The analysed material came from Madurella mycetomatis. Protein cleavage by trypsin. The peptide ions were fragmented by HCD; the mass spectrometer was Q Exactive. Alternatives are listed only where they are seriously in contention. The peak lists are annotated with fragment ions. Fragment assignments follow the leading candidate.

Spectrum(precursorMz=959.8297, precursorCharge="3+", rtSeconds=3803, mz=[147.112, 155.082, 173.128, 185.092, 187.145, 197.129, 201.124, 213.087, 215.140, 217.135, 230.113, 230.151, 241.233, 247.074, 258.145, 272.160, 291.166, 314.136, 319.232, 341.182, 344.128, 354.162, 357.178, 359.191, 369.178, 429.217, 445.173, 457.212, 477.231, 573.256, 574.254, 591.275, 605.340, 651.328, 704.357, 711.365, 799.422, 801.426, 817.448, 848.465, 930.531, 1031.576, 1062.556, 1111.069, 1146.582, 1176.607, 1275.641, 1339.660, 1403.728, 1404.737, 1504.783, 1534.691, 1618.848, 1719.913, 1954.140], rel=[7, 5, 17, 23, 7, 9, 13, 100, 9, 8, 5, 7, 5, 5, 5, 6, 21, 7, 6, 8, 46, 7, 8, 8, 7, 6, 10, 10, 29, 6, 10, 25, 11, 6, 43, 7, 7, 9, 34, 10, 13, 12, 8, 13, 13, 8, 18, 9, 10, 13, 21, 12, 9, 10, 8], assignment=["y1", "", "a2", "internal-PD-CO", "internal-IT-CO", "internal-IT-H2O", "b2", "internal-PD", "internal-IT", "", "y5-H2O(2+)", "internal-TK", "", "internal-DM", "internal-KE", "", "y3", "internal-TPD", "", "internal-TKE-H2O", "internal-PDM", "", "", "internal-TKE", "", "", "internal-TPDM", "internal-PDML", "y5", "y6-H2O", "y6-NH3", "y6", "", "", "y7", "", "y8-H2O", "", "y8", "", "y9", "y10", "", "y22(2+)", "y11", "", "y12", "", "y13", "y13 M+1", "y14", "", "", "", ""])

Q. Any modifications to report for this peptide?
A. No.

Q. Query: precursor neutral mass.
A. By the relation M = (m/z − 1.00728) × 3, M is 2876.467 Da.

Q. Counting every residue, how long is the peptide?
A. The peptide is 28 residues long.

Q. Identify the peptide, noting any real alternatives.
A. VTPDMLGSTGSITITKEDTIILNGEGSK (99%)

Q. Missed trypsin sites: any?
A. The peptide has 1, after K16.

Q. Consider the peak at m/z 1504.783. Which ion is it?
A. The peak at m/z 1504.783 comes from y14, that is, the last 14 residues (TKEDTIILNGEGSK), charge 1+.